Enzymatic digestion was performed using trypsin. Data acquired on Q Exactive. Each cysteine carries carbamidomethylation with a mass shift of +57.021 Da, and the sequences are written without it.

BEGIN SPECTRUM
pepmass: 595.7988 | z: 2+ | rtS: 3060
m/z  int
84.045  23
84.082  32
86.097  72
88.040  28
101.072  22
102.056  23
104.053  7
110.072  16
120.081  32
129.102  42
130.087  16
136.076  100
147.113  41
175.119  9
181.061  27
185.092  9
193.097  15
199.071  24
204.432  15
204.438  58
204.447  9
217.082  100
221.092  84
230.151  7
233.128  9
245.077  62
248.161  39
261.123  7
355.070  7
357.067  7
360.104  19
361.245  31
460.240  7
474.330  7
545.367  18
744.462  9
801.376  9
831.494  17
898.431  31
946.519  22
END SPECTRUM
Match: DEDSAQALLTK [99%]
Mods: none; Molecular formula: C49H83N13O21; Calculated monoisotopic mass: 1189.5826 Da; Bond coverage: 8 of 10; Measured neutral mass: 1189.583 Da; Residues the ladder does not order: D1-E2, A5-Q6
Fragment annotation:
m/z 84.045: E-H2O immonium
m/z 84.082: K-NH3 immonium
m/z 86.097: L/I immonium
m/z 88.040: a1
m/z 101.072: Q immonium
m/z 102.056: E immonium
m/z 129.102: y1-H2O
m/z 130.087: y1-NH3
m/z 147.113: y1
m/z 217.082: a2
m/z 230.151: y2-H2O
m/z 245.077: b2
m/z 248.161: y2
m/z 360.104: b3
m/z 361.245: y3
m/z 474.330: y4
m/z 545.367: y5
m/z 744.462: y7
m/z 831.494: y8
m/z 946.519: y9